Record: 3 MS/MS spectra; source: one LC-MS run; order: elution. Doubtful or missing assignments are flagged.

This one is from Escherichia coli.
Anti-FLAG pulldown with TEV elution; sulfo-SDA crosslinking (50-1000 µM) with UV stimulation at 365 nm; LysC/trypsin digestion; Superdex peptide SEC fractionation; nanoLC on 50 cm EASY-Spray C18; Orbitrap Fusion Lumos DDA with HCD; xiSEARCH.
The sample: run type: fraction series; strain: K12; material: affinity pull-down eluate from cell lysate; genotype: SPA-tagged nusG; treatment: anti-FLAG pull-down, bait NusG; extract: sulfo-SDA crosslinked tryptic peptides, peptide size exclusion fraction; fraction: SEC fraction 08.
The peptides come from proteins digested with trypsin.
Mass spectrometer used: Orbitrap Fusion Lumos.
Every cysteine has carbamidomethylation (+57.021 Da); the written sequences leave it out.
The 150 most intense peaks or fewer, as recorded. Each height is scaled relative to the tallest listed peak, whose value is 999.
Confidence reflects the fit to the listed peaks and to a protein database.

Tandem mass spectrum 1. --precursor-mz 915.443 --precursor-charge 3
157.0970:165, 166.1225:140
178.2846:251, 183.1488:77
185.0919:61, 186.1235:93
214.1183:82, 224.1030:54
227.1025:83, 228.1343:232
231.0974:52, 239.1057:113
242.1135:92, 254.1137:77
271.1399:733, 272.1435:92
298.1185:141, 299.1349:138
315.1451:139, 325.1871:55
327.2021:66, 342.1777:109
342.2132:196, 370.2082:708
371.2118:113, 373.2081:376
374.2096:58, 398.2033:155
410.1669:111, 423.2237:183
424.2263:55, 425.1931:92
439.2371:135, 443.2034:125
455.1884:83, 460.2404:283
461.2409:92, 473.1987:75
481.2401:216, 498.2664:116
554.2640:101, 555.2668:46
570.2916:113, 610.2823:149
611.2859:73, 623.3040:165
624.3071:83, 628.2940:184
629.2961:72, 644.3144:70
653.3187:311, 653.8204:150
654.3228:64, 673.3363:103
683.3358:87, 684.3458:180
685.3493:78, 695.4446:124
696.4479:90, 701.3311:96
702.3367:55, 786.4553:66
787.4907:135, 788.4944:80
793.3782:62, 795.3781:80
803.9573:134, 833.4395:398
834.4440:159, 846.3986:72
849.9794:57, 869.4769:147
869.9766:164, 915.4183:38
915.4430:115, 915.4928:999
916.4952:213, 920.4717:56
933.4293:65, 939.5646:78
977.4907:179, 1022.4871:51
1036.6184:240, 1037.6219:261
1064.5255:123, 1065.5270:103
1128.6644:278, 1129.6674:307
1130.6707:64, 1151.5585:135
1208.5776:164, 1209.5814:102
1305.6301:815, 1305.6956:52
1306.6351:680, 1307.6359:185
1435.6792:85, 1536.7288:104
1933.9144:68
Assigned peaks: no assignments
Top hit: no confident match

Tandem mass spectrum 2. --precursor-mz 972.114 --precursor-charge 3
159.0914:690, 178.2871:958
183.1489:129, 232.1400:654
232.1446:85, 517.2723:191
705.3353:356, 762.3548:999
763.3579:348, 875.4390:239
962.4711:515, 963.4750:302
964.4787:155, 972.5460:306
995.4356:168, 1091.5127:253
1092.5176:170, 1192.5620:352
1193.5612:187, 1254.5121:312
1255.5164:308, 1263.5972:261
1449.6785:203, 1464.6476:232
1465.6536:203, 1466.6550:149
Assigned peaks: no assignments
Top hit: no reliable match

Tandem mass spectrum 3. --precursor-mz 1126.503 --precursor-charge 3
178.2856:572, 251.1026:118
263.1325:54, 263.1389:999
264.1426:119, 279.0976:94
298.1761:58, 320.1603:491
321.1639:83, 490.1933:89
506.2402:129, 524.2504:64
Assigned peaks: 263.1389 y5(2+); 320.1603 y7(2+)
Top hit: SISM(ox)SVAGSRQGACFGGAGGFGTGGFGGGFGGSFSGK
Match confidence: 0.60